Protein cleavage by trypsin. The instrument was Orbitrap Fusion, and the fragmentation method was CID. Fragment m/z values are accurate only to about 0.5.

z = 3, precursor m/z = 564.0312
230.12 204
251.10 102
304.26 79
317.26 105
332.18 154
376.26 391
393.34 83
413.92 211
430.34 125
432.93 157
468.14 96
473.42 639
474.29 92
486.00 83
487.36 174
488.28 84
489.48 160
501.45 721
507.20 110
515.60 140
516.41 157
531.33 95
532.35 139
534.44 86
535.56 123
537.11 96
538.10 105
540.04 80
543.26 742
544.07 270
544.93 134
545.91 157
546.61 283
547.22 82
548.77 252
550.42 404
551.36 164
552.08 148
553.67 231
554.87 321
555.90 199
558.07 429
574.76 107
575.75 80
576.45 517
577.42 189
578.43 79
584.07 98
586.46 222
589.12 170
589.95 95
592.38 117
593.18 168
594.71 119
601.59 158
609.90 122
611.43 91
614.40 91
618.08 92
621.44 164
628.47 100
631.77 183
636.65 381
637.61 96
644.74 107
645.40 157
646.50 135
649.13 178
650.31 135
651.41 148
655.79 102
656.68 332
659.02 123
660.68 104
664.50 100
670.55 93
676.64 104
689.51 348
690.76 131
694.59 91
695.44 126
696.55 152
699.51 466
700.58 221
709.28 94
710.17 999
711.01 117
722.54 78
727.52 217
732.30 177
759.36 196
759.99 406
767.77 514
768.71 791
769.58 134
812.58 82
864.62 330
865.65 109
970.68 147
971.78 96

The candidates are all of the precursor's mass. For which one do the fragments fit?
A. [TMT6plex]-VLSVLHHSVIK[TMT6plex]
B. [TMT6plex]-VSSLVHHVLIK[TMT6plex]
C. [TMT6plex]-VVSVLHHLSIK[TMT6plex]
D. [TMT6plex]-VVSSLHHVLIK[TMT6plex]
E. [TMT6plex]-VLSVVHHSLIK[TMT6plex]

Candidate C. Totals of matched b and y ions: 6 for A, 8 for B, 14 for C, 7 for D and 11 for E.

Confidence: firm, 99%
Assignments:
* 376.26 = y1
* 489.48 = y2
* 576.45 = y3
* 689.51 = y4
* 413.92 = y5++
* 614.40 = b4
* 727.52 = b5
* 864.62 = b6
* 432.93 = b6++
* 501.45 = b7++
* 601.59 = b9++
* 487.36 = a3
* 577.42 = y3 13C
* 865.65 = b6 13C